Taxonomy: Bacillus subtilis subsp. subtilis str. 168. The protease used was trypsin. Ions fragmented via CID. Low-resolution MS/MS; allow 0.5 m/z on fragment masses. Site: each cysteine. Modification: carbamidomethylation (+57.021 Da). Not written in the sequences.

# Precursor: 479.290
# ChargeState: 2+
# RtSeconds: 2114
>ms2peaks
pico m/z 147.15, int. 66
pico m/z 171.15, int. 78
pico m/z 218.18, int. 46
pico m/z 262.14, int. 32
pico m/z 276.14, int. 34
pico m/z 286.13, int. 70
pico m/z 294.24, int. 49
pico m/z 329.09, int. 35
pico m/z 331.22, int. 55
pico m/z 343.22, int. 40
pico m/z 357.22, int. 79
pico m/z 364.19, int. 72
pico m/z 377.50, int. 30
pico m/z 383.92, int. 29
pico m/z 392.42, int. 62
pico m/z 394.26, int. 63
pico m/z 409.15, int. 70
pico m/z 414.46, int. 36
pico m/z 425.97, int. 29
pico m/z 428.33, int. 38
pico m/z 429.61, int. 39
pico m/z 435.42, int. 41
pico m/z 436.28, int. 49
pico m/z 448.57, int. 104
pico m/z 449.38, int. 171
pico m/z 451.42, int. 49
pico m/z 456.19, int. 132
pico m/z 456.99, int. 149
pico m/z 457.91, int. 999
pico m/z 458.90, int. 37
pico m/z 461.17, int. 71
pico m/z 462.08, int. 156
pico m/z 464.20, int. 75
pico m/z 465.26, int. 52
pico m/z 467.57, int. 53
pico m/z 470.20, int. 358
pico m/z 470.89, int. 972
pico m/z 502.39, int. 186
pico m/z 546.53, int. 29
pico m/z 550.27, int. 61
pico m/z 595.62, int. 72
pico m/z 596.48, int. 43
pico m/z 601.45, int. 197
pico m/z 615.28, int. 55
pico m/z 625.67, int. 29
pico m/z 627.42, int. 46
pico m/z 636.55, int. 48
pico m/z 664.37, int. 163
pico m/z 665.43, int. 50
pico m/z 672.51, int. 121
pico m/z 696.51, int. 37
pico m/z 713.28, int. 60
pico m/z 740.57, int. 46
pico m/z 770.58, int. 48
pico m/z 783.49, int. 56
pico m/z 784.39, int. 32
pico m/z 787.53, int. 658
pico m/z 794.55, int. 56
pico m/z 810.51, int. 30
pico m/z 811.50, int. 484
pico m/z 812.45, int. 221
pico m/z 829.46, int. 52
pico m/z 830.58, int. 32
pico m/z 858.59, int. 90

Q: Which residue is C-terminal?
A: That is lysine (K).

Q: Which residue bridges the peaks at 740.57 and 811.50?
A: Observed difference: 70.93. Matching residue: alanine (A). Residue mass: 71.04.

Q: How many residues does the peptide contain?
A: Peptide length = 9 residues.

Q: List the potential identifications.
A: VADAVK(carb)IAK
Confidence: 90%
Alternative assignments: none close

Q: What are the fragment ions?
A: 787.53 y7, 811.50 b8, 470.20 precursor-H2O 2+, 812.45 b8 iso1, 601.45 y5, 502.39 y4, 456.19 b5, 672.51 y6, 858.59 y8, 357.22 b4, 171.15 b2, 286.13 b3, 147.15 y1, 783.49 a8, 794.55 b8-NH3, 331.22 y3, 770.58 y7-NH3, 627.42 b6, 218.18 y2, 740.57 b7, 428.33 a5

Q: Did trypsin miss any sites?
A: Missed cleavages: none.

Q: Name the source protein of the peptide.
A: Phosphate acetyltransferase (pta, P39646), residues 217 to 225.

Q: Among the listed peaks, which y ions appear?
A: y1, y2, y3, y4, y5, y6, y7 and y8.

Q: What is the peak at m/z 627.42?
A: The ion b6 gives the peak at m/z 627.42; it corresponds to the first 6 residues (VADAVK), charge 1+.